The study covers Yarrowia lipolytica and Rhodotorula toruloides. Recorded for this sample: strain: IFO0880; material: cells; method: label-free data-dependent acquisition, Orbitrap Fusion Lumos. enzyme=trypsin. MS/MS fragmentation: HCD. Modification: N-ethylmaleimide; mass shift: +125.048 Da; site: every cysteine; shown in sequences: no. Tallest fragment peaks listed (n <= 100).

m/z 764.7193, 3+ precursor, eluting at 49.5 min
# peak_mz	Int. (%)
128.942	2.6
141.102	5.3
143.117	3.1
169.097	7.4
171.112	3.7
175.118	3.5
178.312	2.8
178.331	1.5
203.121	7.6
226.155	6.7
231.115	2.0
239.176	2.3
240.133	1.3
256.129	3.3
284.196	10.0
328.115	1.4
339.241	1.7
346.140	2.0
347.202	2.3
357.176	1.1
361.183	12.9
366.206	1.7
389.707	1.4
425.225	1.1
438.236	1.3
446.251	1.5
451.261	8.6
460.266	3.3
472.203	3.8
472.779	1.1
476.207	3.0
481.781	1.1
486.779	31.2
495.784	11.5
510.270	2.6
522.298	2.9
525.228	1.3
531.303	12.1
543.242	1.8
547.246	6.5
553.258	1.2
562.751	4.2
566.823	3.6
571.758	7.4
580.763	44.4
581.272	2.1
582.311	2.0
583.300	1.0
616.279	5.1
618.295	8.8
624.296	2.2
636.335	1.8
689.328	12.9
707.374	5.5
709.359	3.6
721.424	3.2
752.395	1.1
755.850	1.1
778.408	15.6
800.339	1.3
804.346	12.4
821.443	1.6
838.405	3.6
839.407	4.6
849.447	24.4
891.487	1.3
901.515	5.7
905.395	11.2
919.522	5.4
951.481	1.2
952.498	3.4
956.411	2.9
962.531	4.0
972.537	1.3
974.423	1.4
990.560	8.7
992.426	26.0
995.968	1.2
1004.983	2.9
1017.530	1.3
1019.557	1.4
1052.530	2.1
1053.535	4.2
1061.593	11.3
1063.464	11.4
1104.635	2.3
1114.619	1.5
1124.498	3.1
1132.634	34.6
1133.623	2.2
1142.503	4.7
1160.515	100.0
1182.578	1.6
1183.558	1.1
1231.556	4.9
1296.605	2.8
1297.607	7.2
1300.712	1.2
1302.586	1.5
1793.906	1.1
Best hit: GLLPKPDPTAAAPASTDAAADGER
Match probability: 99%
Other contenders: none in contention
Modifications: none | Elemental formula: C97H158N28O36 | Explained intensity: 75% | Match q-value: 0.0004 | From protein: Translin (AAT19DRAFT_10927, A0A2S9ZYE0) | Organism: Rhodotorula toruloides | Precursor neutral mass: 2291.136 Da
Peak assignments: 175.12 = y1, 361.18 = y3, 476.21 = y4, 547.25 = y5, 689.33 = y7, 804.35 = y8, 905.40 = y9, 992.43 = y10, 1063.46 = y11, 1160.52 = y12, 580.76 = y12^2+, 1231.56 = y13, 616.28 = y13^2+, 1302.59 = y14, 1004.98 = y21^2+, 171.11 = b2, 284.20 = b3, 721.42 = b7, 919.52 = b9, 460.27 = b9^2+, 990.56 = b10, 495.78 = b10^2+, 1061.59 = b11, 531.30 = b11^2+, 1132.63 = b12, 566.82 = b12^2+, 1300.71 = b14, 974.42 = y10-H2O, 1142.50 = y12-H2O, 571.76 = y12-H2O^2+, 995.97 = y21-H2O^2+, 901.52 = b9-H2O, 451.26 = b9-H2O^2+, 486.78 = b10-H2O^2+, 522.30 = b11-H2O^2+, 1114.62 = b12-H2O, 143.12 = a2, 1104.64 = a12, 141.10 = AP-CO internal, 169.10 = AP internal, 226.16 = PK internal, 240.13 = AAP internal, 256.13 = PAS internal, 339.24 = LPK internal, 357.18 = PAST internal, 438.24 = PKPD internal, 472.20 = PASTD internal, 543.24 = PASTDA internal, 553.26 = PDPTAA internal, 636.34 = PKPDPT internal
Likely interfering peptide: MVDETLEQAYATR, charge 2, m/z 763.86; its peaks: 231.12 = b2, 346.14 = b3, 347.20 = y3, 510.27 = y4, 709.36 = y6, 838.41 = y7, 1052.53 = y9, 1296.61 = y11